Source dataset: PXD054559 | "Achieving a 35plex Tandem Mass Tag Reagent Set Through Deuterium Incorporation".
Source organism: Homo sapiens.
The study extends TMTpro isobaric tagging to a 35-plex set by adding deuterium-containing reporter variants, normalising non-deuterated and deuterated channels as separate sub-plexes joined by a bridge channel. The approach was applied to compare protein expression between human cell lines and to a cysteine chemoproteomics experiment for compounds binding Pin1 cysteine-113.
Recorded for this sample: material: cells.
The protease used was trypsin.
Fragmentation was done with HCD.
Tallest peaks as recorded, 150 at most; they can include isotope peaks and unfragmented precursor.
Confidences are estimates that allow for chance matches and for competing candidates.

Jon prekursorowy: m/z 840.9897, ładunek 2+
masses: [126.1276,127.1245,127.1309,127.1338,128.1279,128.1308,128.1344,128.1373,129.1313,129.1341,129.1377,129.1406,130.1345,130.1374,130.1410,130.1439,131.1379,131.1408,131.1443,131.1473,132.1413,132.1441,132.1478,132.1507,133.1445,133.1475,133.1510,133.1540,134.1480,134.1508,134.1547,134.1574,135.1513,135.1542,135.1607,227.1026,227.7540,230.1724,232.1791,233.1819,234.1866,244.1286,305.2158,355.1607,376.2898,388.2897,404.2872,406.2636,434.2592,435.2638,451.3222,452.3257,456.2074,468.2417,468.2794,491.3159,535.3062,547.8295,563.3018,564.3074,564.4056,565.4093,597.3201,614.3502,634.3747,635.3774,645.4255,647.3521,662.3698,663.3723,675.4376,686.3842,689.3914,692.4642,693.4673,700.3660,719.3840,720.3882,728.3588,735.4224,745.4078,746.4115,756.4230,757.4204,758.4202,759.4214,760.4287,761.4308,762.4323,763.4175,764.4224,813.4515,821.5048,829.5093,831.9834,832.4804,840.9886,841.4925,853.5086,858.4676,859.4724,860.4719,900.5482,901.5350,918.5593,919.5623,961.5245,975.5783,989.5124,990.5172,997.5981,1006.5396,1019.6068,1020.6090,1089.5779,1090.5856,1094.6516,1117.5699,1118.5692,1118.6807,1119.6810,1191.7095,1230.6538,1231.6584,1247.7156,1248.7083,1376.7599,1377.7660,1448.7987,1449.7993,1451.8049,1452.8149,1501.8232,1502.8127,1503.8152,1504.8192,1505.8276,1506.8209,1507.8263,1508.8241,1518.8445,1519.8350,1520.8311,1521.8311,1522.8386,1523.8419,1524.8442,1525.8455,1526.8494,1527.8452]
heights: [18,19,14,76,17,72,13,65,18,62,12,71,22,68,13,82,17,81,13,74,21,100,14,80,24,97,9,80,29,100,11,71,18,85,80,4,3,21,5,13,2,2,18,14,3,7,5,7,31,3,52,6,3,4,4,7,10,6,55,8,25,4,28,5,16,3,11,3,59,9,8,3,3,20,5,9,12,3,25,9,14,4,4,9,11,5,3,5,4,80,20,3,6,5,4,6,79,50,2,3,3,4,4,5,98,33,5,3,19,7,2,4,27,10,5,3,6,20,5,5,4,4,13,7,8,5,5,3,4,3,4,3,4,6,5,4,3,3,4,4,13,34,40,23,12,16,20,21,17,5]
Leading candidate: (tmtpro)-EEVTPEQLK(tmtpro)
Probability: 99%
PTMs: a TMTpro tag on the N-terminus and a TMTpro tag on K9
Mass error: +3.4 ppm
Intensity explained: 83%
Backbone bonds with an ion: 8 of 8
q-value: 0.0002
Protein: Probable U3 small nucleolar RNA-associated protein 11 (UTP11, Q9Y3A2)
Location: 87-95
Organism: Homo sapiens
Measured neutral mass: 1679.965 Da
Residues the ladder does not order: none
Assigned peaks: 451.3222: y1; 564.4056: y2; 692.4642: y3; 821.5048: y4; 918.5593: y5; 1019.6068: y6; 1118.6807: y7; 1247.7156: y8; 434.2592: b1; 563.3018: b2; 662.3698: b3; 763.4175: b4; 860.4719: b5; 989.5124: b6; 1117.5699: b7; 1230.6538: b8; 675.4376: y3-NH3; 900.5482: y5-H2O; 901.5350: y5-NH3; 745.4078: b4-H2O; 406.2636: a1; 535.3062: a2; 634.3747: a3; 735.4224: a4; 961.5245: a6; 1089.5779: a7; 831.9834: p-H2O²⁺; 832.4804: p-NH3²⁺; 840.9886: p²⁺; 227.1026: int. PE; 355.1607: int. PEQ; 456.2074: int. TPEQ; 305.2158: whole tag; 126.1276: reporter ion; 127.1245: reporter ion; 127.1309: reporter ion; 127.1338: reporter ion; 128.1279: reporter ion; 128.1308: reporter ion; 128.1344: reporter ion; 128.1373: reporter ion; 129.1313: reporter ion; 129.1341: reporter ion; 129.1377: reporter ion; 129.1406: reporter ion; 130.1345: reporter ion; 130.1374: reporter ion; 130.1410: reporter ion; 130.1439: reporter ion; 131.1379: reporter ion; 131.1408: reporter ion; 131.1443: reporter ion; 131.1473: reporter ion; 132.1413: reporter ion; 132.1441: reporter ion; 132.1478: reporter ion; 132.1507: reporter ion; 133.1445: reporter ion; 133.1475: reporter ion; 133.1510: reporter ion; 133.1540: reporter ion; 134.1480: reporter ion; 134.1508: reporter ion; 134.1547: reporter ion; 134.1574: reporter ion; 135.1513: reporter ion; 135.1542: reporter ion; 135.1607: reporter ion; 435.2638: b1+i; 452.3257: y1+i; 564.3074: b2+i; 565.4093: y2+i; 635.3774: a3+i; 663.3723: b3+i; 693.4673: y3+i; 746.4115: b4-H2O+i; 764.4224: b4+i; 841.4925: p²⁺+i; 919.5623: y5+i; 990.5172: b6+i; 1020.6090: y6+i; 1090.5856: a7+i; 1118.5692: b7+i; 1119.6810: y7+i; 1231.6584: b8+i; 1248.7083: y8+i
Probable second peptide in the scan: (tmtpro)-VSPPPAPSPPK(tmtpro), 2+, precursor 841.51. Ions: 491.3159: b2; 645.4255: y3; 829.5093: y5; 853.5086: b6; 997.5981: y7; 1094.6516: y8; 1191.7095: y9